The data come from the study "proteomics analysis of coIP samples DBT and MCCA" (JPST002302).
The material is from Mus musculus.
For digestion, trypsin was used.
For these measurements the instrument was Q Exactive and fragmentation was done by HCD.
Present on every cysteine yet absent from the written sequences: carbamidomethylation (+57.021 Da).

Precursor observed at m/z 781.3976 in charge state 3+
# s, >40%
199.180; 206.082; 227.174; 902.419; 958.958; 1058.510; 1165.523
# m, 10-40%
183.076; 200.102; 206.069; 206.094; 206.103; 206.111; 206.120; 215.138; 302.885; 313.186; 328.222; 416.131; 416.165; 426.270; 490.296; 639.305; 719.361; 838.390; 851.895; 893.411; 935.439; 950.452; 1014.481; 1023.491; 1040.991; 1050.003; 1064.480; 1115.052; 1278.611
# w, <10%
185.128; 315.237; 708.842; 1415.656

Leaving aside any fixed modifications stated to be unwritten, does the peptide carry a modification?
Nope.

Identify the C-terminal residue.
Lysine, K.

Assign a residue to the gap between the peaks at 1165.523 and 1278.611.
The separation is 113.088, consistent with leucine or isoleucine (L/I) at residue mass 113.084.

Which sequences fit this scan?
ILAQITGTEHLTESENDNTKK (confident, 99%)

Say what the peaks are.
int. LA = 185.128, a2 = 199.180, int. AQ = 200.102, int. IT = 215.138, b2 = 227.174, int. LAQ = 313.186, b4 = 426.270, y4 = 490.296, y6 = 719.361, y15++ = 851.895, y16-H2O++ = 893.411, y16++ = 902.419, y8 = 935.439, y17-NH3++ = 950.452, y17++ = 958.958, y18-NH3++ = 1014.481, y19-NH3++ = 1050.003, y19++ = 1058.510, y9 = 1064.480, y20++ = 1115.052, y10 = 1165.523, y11 = 1278.611, y12 = 1415.656

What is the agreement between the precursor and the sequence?
Taking 781.3993 as the calculated m/z, the error equals -2.2 ppm.

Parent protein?
PDZ and LIM domain protein 5 (Pdlim5, Q8CI51), residues 285 to 305.

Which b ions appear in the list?
b2 and b4.

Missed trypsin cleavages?
Missed cleavage count: 1; located after K20.